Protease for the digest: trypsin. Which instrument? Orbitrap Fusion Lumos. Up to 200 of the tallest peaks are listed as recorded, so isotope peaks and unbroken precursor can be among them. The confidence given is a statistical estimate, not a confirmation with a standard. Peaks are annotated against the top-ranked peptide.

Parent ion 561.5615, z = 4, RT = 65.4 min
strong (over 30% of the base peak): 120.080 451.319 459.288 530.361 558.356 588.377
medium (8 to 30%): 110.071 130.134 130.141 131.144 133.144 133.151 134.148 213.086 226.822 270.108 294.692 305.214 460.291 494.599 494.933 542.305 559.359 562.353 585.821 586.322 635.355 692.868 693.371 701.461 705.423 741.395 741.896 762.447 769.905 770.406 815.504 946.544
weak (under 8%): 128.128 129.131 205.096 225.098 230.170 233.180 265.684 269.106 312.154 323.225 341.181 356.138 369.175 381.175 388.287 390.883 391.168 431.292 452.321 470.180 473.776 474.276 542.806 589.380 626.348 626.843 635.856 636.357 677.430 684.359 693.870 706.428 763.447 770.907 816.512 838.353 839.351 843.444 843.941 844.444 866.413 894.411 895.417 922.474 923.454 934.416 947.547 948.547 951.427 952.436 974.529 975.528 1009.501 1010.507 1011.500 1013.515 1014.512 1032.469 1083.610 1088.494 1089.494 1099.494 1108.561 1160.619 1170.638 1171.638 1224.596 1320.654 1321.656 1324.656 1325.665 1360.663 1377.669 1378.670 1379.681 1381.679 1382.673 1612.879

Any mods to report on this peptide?
Yes, the peptide has a TMTpro tag on the N-terminus and a TMTpro tag on K15.

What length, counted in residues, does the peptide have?
A total of 15 residues.

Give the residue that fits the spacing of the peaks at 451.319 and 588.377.
Difference 137.058, in line with histidine (H) (residue mass 137.059).

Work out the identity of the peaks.
y1 at 451.32, y2 at 588.38, y2^2 at 294.69, y3 at 701.46, y4 at 815.50, y5 at 946.54, y5^2 at 473.78, y6 at 1083.61, y6^2 at 542.31, y7 at 1170.64, y7^2 at 585.82, y7^3 at 390.88, y8^2 at 635.36, y9^2 at 692.87, y10^2 at 741.40, y10^3 at 494.60, y11^2 at 769.91, y12^2 at 843.44, b2 at 459.29, b3 at 558.36, b4 at 705.42, b5 at 762.45, b7 at 974.53, b9 at 1160.62, y8-18^2 at 626.35, y9-17^2 at 684.36, a2 at 431.29, a3 at 530.36, a4 at 677.43, int(FG) at 205.10, int(PD) at 213.09, int(SH) at 225.10, int(HM) at 269.11, int(GPD) at 270.11, int(PDV) at 312.15, int(SHM) at 356.14, int(GPDV) at 369.18, int(SHMN) at 470.18, imm. H at 110.07, imm. F at 120.08, whole tag at 305.21, reporter ion at 128.13, reporter ion at 129.13, reporter ion at 130.13, reporter ion at 130.14, reporter ion at 131.14, reporter ion at 133.14, reporter ion at 133.15, reporter ion at 134.15, y1 M+1 at 452.32, b2 M+1 at 460.29, y5^2 M+1 at 474.28, y10^3 M+1 at 494.93, y6^2 M+1 at 542.81, b3 M+1 at 559.36, y7^2 M+1 at 586.32, y2 M+1 at 589.38, y8^2 M+1 at 635.86, y8^2 M+2 at 636.36, y9^2 M+1 at 693.37, y9^2 M+2 at 693.87, b4 M+1 at 706.43, y10^2 M+1 at 741.90, b5 M+1 at 763.45, y11^2 M+1 at 770.41, y11^2 M+2 at 770.91, y4 M+1 at 816.51, y12^2 M+1 at 843.94, y12^2 M+2 at 844.44, y5 M+1 at 947.55, y5 M+2 at 948.55, b7 M+1 at 975.53, y7 M+1 at 1171.64

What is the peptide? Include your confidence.
- (tmtpro)-PGVFGPDVSHMNLHK(tmtpro) (99%)

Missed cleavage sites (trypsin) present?
Zero missed sites.